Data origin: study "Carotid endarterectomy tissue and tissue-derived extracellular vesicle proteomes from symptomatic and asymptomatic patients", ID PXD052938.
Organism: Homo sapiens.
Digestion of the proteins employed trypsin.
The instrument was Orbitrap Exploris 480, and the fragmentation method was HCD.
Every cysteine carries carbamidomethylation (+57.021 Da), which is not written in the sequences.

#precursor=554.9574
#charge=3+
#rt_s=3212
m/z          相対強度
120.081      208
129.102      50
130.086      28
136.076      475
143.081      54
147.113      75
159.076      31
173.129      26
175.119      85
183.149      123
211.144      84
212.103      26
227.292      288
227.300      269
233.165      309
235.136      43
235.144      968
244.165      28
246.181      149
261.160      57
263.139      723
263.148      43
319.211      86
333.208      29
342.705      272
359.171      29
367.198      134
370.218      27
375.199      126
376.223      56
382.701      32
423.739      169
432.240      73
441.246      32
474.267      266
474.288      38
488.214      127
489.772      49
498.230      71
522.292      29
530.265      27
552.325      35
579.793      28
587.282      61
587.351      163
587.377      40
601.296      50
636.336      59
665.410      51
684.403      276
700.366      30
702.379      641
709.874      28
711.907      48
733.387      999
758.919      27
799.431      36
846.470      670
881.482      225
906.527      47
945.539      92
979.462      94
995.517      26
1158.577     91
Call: QTFKIDIDPEETVK (high, 90%)
Precursor error: -0.5 ppm
Protein match: UV excision repair protein RAD23 homolog B (RAD23B, P54727)
Location: 11-24
Residues the ladder does not order: Q1-K4, I5-D6, D8-T12
Marked peaks: immonium F at 120.081, y1-H2O at 129.102, y1-NH3 at 130.086, y1 at 147.113, b2-H2O at 212.103, y2 at 246.181, b3-H2O at 359.171, b6++ at 367.198, b7++ at 423.739, y10++ at 579.793, b6 at 733.387, b7 at 846.470